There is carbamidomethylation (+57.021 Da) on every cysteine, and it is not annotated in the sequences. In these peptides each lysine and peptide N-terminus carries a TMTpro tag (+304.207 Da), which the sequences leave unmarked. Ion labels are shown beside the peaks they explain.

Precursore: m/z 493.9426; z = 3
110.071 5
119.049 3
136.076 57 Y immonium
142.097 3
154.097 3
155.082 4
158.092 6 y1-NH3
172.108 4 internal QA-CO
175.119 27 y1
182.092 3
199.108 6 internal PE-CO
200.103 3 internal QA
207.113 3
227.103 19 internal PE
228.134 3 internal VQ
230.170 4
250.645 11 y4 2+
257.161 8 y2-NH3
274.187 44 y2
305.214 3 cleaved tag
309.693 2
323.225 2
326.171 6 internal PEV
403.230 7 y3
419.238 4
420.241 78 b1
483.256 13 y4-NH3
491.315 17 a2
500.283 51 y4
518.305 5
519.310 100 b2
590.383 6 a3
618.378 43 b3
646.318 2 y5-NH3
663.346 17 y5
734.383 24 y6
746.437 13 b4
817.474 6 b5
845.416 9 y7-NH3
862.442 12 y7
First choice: DVVQAYPEVR, confident, 99%
Modifications: only the fixed ones
Formula: C60[13C]7H107N15[15N]2O20
Calculated monoisotopic mass: 1478.8054 Da
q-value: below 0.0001
Precursor neutral mass: 1478.806 Da

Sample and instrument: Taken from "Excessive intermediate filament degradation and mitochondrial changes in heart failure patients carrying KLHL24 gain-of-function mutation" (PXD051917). Species: Homo sapiens. Peptides were generated by digestion with trypsin. For these measurements the instrument was Orbitrap Exploris 480 and fragmentation was done by HCD.